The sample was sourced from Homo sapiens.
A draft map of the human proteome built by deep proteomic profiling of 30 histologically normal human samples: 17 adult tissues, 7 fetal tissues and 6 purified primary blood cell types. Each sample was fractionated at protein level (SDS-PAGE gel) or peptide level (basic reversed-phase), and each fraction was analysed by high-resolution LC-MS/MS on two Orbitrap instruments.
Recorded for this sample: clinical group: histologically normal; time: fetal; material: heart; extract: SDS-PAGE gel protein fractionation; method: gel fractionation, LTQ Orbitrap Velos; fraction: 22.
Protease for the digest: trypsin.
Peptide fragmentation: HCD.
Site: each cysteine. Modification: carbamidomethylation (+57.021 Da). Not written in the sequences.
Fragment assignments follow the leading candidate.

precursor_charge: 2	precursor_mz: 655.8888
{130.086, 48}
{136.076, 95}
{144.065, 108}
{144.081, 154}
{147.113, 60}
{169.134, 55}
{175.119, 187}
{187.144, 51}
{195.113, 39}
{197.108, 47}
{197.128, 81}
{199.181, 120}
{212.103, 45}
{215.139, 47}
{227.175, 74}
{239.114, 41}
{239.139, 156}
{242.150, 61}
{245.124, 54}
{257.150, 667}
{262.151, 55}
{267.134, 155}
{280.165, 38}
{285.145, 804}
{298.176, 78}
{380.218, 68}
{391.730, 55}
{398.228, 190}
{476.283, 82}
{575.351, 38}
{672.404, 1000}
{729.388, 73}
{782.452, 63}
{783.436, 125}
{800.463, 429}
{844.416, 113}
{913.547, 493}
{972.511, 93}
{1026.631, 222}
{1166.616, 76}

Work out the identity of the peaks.
144.065 a1
169.134 PV-CO internal
175.119 y1
187.144 TI-CO internal
197.128 PV internal
199.181 LL-CO internal
215.139 TI internal
227.175 LL internal
242.150 LQ internal
245.124 y2-NH3
257.150 a2
262.151 y2
267.134 b2-H2O
280.165 PVT-H2O internal
285.145 b2
298.176 PVT internal
380.218 b3-H2O
391.730 y7-H2O^2
398.228 b3
476.283 y4
575.351 y5
672.404 y6
782.452 y7-H2O
783.436 y7-NH3
800.463 y7
913.547 y8
1026.631 y9

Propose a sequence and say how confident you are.
[+42.0106]-ELLLQPVTISR
Assignment confidence: almost certain
Other contenders: none in contention

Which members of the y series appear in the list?
y1, y2, y4, y5, y6, y7, y8 and y9.

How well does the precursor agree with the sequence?
Compared with the calculated m/z (655.8876), the error amounts to +1.9 ppm.